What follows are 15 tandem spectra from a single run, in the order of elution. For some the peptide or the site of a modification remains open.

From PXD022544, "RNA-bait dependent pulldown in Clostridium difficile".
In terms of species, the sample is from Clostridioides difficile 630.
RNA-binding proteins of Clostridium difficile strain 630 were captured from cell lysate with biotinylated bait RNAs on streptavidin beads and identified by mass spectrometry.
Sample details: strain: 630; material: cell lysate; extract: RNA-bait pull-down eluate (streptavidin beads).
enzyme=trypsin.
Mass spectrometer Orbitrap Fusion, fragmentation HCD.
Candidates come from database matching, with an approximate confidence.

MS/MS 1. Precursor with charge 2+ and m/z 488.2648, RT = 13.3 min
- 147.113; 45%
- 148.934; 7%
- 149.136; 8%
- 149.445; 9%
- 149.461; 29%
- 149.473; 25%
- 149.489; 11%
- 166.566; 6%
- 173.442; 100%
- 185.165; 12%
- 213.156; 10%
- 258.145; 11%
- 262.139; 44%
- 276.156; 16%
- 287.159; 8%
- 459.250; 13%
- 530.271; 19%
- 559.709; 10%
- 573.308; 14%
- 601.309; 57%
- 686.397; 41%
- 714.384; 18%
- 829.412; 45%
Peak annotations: y1 147.113; y2 262.139; b5 530.271; b6 601.309; b7 714.384; b8 829.412; a6 573.308; a7 686.397
Top candidate: SRTQGAIDK
Probability correct: 75%
Alternatives: something else (25%)

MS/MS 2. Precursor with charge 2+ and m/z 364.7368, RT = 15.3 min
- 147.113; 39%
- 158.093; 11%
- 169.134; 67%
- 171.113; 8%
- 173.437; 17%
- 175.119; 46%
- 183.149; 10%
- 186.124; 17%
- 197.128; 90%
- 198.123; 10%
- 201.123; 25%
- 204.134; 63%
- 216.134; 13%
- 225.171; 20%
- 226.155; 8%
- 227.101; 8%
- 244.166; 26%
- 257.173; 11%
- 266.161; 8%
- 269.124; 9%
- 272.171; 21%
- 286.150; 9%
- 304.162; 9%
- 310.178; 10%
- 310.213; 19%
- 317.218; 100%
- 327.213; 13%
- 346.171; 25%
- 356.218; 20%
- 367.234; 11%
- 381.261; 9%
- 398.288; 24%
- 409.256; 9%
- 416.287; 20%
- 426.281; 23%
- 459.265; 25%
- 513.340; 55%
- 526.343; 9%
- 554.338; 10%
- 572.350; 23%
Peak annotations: y1 147.113; y2 204.134; y3 317.218; y4 416.287; y5 513.340; y5^2 257.173; b2 216.134; y2-18 186.124; b2-18 198.123; internal-PVL 310.213; internal-PVLG 367.234
Top candidate: SKPVLGK
Probability correct: 85%
Alternatives: something else (15%)
Calculated mass: 727.4592 Da
Precursor error: -0.2 ppm
Intensity explained: 38%

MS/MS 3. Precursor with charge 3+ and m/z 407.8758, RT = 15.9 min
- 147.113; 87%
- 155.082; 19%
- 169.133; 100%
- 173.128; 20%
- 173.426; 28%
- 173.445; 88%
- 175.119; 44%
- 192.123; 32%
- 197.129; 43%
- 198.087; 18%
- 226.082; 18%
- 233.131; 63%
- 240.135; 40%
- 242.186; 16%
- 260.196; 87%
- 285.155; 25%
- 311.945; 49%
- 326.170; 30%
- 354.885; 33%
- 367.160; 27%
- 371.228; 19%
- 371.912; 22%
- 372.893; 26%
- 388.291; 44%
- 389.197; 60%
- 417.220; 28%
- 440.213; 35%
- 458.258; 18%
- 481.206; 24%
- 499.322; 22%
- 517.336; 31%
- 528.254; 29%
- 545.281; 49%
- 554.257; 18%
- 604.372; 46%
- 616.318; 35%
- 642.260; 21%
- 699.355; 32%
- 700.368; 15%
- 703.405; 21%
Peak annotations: y1 147.113; y2 260.196; y3 388.291; y4 517.336; y5 604.372; y2-18 242.186; y4-18 499.322; b2-64 197.129; b3-64 326.170; b4-64 440.213; b5-64 554.257; a2 233.131; internal-EKI 371.228; internal-SEKI 458.258
Top candidate: M[Oxidation]IENNSEKIK
Probability correct: 80%
Alternatives: something else (20%)

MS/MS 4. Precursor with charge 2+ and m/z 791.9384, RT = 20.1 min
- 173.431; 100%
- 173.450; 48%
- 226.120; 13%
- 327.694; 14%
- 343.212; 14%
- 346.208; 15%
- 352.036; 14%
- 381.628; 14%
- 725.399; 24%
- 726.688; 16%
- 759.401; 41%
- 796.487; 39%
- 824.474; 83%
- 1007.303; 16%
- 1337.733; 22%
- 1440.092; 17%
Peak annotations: y4 346.208; y8 759.401; b8 725.399; b9 824.474; y15-18 1337.733
Top candidate: ARAAAGNIVPNTTGAAK
Probability correct: 60%
Alternatives: something else (40%)

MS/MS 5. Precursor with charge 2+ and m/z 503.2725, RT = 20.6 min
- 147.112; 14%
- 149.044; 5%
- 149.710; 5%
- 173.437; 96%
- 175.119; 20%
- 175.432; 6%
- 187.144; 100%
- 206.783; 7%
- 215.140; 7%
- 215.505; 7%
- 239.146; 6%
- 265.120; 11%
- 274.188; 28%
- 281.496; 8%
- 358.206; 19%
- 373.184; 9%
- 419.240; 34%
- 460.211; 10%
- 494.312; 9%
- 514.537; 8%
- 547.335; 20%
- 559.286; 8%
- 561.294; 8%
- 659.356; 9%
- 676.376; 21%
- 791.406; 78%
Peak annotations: y1 175.119; y3 419.240; y4 547.335; y5 676.376; y6 791.406; b2 215.140; y5-17 659.356; a2 187.144
Top candidate: TIDEKPFR
Probability correct: 95%
Alternatives: none
Calculated mass: 1004.5291 Da
Precursor error: +1.3 ppm
Intensity explained: 52%

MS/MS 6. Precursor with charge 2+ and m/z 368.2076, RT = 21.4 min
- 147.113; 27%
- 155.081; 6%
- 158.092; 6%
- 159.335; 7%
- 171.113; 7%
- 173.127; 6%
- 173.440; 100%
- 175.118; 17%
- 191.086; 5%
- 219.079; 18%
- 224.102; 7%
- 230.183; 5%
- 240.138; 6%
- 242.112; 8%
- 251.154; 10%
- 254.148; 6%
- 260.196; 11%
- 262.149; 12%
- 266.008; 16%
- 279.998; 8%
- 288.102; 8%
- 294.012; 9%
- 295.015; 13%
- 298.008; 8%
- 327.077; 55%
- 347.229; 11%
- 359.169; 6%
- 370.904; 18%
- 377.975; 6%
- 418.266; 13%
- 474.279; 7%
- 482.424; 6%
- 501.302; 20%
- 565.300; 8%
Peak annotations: y1 147.113; y2 260.196; y3 347.229; y4 418.266; y5 565.300; b2 171.113; y5-64 501.302; b3-64 254.148
Top candidate: GLM[Oxidation]ASLK
Probability correct: 90%
Alternatives: none
Calculated mass: 734.3997 Da
Precursor error: +1.3 ppm
Intensity explained: 22%

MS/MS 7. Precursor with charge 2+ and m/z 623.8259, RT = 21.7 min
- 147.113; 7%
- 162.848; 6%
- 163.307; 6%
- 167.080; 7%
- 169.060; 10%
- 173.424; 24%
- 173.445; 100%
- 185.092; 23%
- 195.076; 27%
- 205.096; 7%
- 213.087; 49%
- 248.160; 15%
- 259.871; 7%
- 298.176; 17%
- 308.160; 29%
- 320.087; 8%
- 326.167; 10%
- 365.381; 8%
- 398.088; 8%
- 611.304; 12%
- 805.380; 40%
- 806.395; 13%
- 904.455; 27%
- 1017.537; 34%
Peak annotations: nothing assigned
Top candidate: no reliable match

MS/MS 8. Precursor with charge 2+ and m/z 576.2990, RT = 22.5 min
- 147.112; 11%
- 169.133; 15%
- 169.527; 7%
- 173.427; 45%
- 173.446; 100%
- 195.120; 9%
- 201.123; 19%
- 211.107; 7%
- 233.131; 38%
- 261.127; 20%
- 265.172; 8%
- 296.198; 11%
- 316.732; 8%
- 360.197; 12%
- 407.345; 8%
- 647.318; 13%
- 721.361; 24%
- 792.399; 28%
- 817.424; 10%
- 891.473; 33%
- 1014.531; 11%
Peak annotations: y7 721.361; y8 792.399; y9 891.473; b2 261.127; b3 360.197; y6-17 647.318; b3-64 296.198; a2 233.131
Top candidate: M[Oxidation]IVAGASAYPR
Probability correct: 70%
Alternatives: something else (30%)

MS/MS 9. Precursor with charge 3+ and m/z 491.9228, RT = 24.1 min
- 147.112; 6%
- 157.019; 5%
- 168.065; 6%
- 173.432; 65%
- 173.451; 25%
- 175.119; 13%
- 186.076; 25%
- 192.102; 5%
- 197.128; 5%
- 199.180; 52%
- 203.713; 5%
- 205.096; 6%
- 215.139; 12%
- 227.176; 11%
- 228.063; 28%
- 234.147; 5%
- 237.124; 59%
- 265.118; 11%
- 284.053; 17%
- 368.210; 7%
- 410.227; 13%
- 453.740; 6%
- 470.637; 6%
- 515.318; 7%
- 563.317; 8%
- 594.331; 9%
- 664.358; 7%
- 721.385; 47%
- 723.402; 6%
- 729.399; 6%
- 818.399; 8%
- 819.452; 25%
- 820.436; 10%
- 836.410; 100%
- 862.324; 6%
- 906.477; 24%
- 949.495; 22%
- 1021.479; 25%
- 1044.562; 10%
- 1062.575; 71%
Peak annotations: y1 147.112; y4 594.331; y6 819.452; y6^2 410.227; y7 906.477; y7^2 453.740; y9 1062.575; b2 265.118; y9-18 1044.562; a2 237.124
Top candidate: TYFGVSPQQYRK
Probability correct: 85%
Alternatives: something else (15%)
Calculated mass: 1472.7412 Da
Precursor error: +3.6 ppm
Intensity explained: 30%

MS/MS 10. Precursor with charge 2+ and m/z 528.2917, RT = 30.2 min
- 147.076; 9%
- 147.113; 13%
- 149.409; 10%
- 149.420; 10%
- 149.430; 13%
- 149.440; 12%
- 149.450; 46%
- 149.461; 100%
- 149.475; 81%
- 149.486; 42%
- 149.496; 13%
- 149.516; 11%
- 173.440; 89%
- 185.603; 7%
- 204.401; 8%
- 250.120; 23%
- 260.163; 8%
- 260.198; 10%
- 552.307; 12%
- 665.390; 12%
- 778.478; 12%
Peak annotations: y1 147.113; y2 260.198; y4 552.307; y5 665.390; y6 778.478; a2 250.120
Top candidate: NYIIYELK
Probability correct: 90%
Alternatives: none
Calculated mass: 1054.5699 Da
Precursor error: -1.0 ppm
Intensity explained: 15%

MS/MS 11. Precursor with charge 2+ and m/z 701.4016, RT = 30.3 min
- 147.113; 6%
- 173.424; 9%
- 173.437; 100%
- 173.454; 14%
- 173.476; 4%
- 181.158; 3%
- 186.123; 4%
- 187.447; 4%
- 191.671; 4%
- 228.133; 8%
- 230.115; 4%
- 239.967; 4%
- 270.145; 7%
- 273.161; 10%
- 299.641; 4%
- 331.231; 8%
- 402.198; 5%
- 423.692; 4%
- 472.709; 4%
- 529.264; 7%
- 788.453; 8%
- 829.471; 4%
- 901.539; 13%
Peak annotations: y1 147.113; y3 331.231; y7 788.453; y8 901.539; b4 402.198; b3-18 270.145
Top candidate: SSLNVIDTQIAIK
Probability correct: 90%
Alternatives: none
Calculated mass: 1400.7875 Da
Precursor error: +0.8 ppm
Intensity explained: 20%

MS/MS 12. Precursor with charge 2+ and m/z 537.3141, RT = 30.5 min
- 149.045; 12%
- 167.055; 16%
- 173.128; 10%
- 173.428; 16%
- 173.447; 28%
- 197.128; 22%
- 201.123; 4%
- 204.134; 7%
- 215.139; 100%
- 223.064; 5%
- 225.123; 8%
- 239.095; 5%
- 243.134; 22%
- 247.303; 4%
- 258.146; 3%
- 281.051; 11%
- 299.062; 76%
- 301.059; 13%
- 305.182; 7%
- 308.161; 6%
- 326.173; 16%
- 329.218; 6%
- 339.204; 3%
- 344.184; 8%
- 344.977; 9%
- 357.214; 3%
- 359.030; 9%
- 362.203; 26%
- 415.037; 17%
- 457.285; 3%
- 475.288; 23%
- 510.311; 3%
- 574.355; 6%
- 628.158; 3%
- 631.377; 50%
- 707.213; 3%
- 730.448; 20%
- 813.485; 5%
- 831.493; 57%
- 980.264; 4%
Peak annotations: y3 362.203; y4 475.288; y7 730.448; y8 831.493; b2 243.134; b3 344.184; y2-17 258.146; y7-17^2 357.214; y8-18 813.485; b2-18 225.123; b3-18 326.173; a2 215.139; internal-LS-28 173.128; internal-LS 201.123
Top candidate: IETAIALSQK
Probability correct: 75%
Alternatives: something else (25%)

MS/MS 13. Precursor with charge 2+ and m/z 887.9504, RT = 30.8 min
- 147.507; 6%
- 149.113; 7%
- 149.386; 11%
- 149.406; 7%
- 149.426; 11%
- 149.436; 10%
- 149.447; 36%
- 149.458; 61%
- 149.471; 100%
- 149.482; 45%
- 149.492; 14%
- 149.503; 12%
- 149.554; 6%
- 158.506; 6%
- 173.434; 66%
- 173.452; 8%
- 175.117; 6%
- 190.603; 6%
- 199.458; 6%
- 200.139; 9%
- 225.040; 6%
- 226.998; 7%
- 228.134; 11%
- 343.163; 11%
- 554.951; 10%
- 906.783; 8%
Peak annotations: nothing assigned
Top candidate: no peptide assigned

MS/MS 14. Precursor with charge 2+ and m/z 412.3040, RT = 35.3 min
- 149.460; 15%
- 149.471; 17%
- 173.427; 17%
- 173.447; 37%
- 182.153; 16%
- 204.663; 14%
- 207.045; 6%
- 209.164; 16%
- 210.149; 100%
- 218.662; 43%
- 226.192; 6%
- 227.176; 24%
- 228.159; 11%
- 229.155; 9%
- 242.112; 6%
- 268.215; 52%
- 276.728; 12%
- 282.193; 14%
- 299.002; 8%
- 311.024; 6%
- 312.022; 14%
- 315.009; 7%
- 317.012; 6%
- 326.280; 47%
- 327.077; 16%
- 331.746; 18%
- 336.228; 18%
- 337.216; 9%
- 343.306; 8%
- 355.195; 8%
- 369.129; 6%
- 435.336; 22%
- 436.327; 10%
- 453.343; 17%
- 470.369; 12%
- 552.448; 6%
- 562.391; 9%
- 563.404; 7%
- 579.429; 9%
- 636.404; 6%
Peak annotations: nothing assigned
Top candidate: none found

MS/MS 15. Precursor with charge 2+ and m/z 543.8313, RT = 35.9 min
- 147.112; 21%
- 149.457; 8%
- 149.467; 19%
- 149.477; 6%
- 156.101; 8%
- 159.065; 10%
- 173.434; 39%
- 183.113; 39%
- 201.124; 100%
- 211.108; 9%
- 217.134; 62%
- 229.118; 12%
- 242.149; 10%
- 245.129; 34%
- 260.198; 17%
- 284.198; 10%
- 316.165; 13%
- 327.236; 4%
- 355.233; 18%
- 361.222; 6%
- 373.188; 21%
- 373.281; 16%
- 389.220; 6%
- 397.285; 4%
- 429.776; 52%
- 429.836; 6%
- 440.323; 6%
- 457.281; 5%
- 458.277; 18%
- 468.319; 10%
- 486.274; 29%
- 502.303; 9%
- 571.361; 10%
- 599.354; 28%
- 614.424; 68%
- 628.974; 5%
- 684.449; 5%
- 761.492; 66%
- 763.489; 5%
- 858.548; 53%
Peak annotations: y1 147.112; y2 260.198; y3 373.281; y6 614.424; y7 761.492; y8 858.548; y8^2 429.776; b2 229.118; b2-18 211.108; a2 201.124; internal-PF-28 217.134; internal-AGI 242.149; internal-PF 245.129; internal-GIL 284.198; internal-PFA 316.165; internal-AGIL 355.233; internal-PFAG 373.188; internal-FAGI 389.220; internal-PFAGI 486.274; internal-PFAGIL 599.354
Top candidate: EVPFAGILLK
Probability correct: 95%
Alternatives: none
Calculated mass: 1085.6485 Da
Precursor error: -0.4 ppm
Intensity explained: 75%